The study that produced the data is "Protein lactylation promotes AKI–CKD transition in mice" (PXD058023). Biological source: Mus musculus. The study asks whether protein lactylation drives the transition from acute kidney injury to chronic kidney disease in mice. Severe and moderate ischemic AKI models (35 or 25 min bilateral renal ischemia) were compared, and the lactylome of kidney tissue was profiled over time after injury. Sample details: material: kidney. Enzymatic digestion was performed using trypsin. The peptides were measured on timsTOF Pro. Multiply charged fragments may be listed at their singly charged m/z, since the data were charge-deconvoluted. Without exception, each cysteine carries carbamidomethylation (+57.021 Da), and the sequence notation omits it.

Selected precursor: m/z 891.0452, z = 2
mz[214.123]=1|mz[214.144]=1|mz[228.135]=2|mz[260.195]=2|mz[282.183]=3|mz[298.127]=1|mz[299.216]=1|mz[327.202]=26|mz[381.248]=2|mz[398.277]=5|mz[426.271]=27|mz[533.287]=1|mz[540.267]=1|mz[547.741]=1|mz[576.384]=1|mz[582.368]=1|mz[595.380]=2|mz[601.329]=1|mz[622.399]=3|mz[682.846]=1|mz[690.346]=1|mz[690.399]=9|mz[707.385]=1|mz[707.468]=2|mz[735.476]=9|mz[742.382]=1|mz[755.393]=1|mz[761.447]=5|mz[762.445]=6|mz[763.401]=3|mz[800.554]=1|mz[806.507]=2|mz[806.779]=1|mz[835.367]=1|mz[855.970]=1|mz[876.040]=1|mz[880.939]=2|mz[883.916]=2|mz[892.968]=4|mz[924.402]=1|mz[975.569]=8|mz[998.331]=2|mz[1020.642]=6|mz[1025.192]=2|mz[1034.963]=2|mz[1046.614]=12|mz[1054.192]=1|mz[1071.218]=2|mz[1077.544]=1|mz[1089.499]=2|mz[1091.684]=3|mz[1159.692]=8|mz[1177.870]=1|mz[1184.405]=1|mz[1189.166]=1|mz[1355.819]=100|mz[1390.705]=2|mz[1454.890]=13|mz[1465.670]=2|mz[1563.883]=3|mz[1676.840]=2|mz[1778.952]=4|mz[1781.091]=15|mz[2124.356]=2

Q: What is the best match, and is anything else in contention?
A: VNIVPVIAK[hydroxyisobutyryl]ADTLTLK
Match confidence: highly likely
Close rivals: nothing close

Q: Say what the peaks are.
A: 1355.819 = y12; 426.271 = b4; 327.202 = b3; 1454.890 = y13; 1046.614 = y9; 690.399 = y6; 735.476 = b7; 975.569 = y8; 1159.692 = y10; 1020.642 = b9; 761.447 = y7; 398.277 = a4; 622.399 = b6; 1091.684 = b10; 381.248 = int PVIA; 228.135 = int NI; 595.380 = int PVIAK[hydroxyisobutyryl]; 806.507 = b8; 260.195 = y2; 214.123 = b2

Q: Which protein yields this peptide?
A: Septin-2 (Septin2, P42208), residues 175 to 190.

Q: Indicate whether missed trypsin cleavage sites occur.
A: No.